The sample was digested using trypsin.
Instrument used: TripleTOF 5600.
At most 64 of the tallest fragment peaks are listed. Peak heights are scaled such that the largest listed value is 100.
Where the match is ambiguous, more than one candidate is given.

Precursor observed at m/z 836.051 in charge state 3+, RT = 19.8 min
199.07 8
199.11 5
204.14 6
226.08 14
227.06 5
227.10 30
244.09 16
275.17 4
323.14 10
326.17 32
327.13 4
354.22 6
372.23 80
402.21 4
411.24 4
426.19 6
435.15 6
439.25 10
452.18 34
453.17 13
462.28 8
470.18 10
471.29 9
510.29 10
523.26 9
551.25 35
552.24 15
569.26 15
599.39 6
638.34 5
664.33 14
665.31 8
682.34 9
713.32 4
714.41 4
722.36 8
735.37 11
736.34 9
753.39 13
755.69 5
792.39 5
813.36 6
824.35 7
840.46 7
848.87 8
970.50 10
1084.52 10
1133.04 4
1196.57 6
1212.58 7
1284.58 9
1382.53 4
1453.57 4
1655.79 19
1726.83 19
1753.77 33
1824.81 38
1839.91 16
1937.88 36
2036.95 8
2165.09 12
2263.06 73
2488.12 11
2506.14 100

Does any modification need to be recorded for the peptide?
Modified: yes (phosphorylation on S17).

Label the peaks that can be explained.
204.14 -> y(2); 275.17 -> y(3); 372.23 -> y(4); 471.29 -> y(5); 599.39 -> y(6); 714.41 -> y(7); 813.36 -> y(15)++; 848.87 -> y(16)++; 1753.77 -> y(17); 1824.81 -> y(18); 1937.88 -> y(19); 2036.95 -> y(20); 2263.06 -> y(22); 244.09 -> b(2); 470.18 -> b(4); 569.26 -> b(5); 682.34 -> b(6); 753.39 -> b(7); 1196.57 -> b(12); 354.22 -> y(4)-H2O; 840.46 -> y(9)-H3PO4; 1084.52 -> y(11)-H3PO4; 1212.58 -> y(12)-H3PO4; 1655.79 -> y(17)-H3PO4; 1726.83 -> y(18)-H3PO4; 1839.91 -> y(19)-H3PO4; 2165.09 -> y(22)-H3PO4; 226.08 -> b(2)-H2O; 323.14 -> b(3)-H2O; 452.18 -> b(4)-H2O; 453.17 -> b(4)-NH3; 551.25 -> b(5)-H2O; 552.24 -> b(5)-NH3; 664.33 -> b(6)-H2O; 665.31 -> b(6)-NH3; 735.37 -> b(7)-H2O; 736.34 -> b(7)-NH3; 792.39 -> b(8)-H2O; 2506.14 -> p; 199.11 -> int(PE-CO); 227.10 -> int(PE); 326.17 -> int(PEV); 439.25 -> int(PEVL); 510.29 -> int(PEVLA)

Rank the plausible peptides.
ENPEVLAGAESVQDEGS[Phospho]DKVPAGK
Confidence: high
Alternatives: ENPEVLAGAES[Phospho]VQDEGSDKVPAGK [very low]

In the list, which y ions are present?
y2, y3, y4, y5, y6, y7, y15, y16, y17, y18, y19, y20 and y22.

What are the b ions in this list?
b2, b4, b5, b6, b7 and b12.